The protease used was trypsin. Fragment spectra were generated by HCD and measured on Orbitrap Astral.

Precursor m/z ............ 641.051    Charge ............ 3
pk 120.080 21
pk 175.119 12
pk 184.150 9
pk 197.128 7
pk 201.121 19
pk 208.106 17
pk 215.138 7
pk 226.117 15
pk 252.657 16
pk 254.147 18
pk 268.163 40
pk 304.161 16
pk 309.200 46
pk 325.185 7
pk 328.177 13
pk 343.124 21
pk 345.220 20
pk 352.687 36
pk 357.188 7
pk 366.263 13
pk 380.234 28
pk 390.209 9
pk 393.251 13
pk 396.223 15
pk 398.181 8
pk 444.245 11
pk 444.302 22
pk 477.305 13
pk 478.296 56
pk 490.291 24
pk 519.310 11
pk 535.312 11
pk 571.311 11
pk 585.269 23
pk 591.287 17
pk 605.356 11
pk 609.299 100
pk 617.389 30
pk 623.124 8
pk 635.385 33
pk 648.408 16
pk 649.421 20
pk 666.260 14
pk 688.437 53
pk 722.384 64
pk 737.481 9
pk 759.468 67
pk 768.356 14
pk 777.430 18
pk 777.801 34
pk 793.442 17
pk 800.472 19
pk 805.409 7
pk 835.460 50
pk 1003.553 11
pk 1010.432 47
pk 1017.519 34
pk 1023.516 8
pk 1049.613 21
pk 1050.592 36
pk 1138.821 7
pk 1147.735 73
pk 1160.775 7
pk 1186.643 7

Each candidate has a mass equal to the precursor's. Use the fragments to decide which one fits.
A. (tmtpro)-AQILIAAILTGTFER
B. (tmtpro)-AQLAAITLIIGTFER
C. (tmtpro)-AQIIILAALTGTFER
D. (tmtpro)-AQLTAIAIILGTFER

Choice B, (tmtpro)-AQLAAITLIIGTFER.

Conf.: almost certain
Peak identities: 175.119 y1, 304.161 y2, 226.117 y3²⁺, 609.299 y5, 722.384 y6, 835.460 y7, 1049.613 y9, 617.389 b3, 688.437 b4, 759.468 b5, 591.287 y5-H2O, 352.687 y6-H2O²⁺, 635.385 prec-NH3³⁺, 120.080 imm(F)